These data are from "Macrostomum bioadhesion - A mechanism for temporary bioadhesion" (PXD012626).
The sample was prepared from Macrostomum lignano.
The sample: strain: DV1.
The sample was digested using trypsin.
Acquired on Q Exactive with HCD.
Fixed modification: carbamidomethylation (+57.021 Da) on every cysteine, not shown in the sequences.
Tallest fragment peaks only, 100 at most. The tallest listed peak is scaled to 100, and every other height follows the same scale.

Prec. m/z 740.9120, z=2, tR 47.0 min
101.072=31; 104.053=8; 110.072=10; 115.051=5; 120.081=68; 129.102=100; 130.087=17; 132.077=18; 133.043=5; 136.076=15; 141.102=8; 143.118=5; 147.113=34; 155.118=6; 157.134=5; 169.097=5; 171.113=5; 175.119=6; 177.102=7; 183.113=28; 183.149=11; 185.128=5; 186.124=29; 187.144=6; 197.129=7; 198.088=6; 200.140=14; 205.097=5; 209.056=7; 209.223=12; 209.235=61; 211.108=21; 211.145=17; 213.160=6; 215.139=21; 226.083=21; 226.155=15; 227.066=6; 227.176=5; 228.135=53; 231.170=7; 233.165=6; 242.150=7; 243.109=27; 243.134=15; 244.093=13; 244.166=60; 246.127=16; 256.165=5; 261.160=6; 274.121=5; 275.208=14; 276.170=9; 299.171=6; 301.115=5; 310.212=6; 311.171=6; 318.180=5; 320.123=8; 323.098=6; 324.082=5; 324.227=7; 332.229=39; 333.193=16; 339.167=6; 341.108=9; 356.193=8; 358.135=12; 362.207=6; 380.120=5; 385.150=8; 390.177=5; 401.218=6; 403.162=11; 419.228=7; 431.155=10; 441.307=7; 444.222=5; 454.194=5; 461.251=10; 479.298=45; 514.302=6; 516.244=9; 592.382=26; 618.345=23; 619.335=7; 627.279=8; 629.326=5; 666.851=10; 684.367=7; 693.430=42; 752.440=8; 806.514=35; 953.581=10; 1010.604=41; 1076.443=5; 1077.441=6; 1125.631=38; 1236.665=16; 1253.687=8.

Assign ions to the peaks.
[(147.11, "y1 +K"), (275.21, "y2 +K"), (332.23, "y3 +G"), (479.30, "y4 +F"), (592.38, "y5 +L"), (693.43, "y6 +T"), (806.51, "y7 +L"), (953.58, "y8 +F"), (1010.60, "y9 +G"), (1125.63, "y10 +D"), (1253.69, "y11 +Q"), (684.37, "y12²⁺ +N"), (228.14, "b2 +IN"), (356.19, "b3 +Q"), (129.10, "y1-H2O"), (130.09, "y1-NH3"), (1236.67, "y11-NH3"), (618.35, "y11-H2O²⁺"), (211.11, "b2-NH3"), (339.17, "b3-NH3"), (454.19, "b4-NH3"), (200.14, "a2"), (301.12, "internal QDG"), (318.18, "internal GFL"), (320.12, "internal DGF"), (333.19, "internal FGK"), (358.14, "internal NQD"), (362.21, "internal FLT"), (419.23, "internal GFLT"), (101.07, "immonium Q"), (120.08, "immonium F")]

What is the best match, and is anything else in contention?
  INQDGFLTLFGKK [0.99]

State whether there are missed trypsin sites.
The peptide has 1, after K12.

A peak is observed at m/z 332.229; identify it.
m/z 332.229 = y3; the last 3 residues (GKK), charge 1+.